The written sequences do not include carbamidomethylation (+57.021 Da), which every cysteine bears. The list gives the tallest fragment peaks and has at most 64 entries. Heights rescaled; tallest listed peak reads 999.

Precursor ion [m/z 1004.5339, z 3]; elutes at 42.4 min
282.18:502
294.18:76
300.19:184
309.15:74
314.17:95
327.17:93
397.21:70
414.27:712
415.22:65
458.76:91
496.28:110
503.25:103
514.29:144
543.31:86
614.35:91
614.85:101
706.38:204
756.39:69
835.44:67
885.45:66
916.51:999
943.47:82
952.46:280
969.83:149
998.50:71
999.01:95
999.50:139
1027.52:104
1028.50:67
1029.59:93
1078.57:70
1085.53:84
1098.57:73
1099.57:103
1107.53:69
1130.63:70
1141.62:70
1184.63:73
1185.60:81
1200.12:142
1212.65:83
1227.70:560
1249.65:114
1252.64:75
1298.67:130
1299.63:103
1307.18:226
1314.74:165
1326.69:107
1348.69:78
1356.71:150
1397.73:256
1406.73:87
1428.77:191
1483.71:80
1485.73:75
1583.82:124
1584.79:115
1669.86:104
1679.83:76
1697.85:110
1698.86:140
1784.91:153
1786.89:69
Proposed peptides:
- VTVVDVNESRINAWNSPTLPIYEPGLK	high
Molecular formula: C136H215N35O42
Mass error: +1.2 ppm
Explained intensity: 73%
Cleavages seen: 19 of 26
Protein: UDP-glucose 6-dehydrogenase (UGDH, O60701)
Organism: Homo sapiens
Ion assignments: 282.18 = b3-18 | 300.19 = b3 | 314.17 = internal VVD | 397.21 = internal EPGL | 414.27 = y4 | 415.22 = internal TVVD | 458.76 = y8^2+ | 496.28 = b5-18 | 503.25 = internal PIYE | 514.29 = b5 | 543.31 = y5 | 614.35 = y11^2+ | 614.85 = y11^2+ M+1 | 706.38 = y6 | 916.51 = y8 | 943.47 = b9 | 1029.59 = y9 | 1078.57 = y19^2+ | 1099.57 = b10 | 1130.63 = y10 | 1200.12 = y21^2+ | 1212.65 = b11 | 1227.70 = y11 | 1249.65 = y22^2+ | 1298.67 = y23-17^2+ | 1307.18 = y23^2+ | 1314.74 = y12 | 1326.69 = b12 | 1356.71 = y24^2+ | 1397.73 = b13 | 1428.77 = y13 | 1583.82 = b14 | 1669.86 = a15 | 1679.83 = b15-18 | 1697.85 = b15 | 1698.86 = b15 M+1 | 1784.91 = b16

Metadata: The sample was obtained from Homo sapiens. Sample conditions: run type: fraction series; strain: MHCC97H; material: cells; health: hepatocellular carcinoma; method: Q Exactive, data-dependent LC-MS/MS; fraction: fraction 12. The fragments were produced by HCD.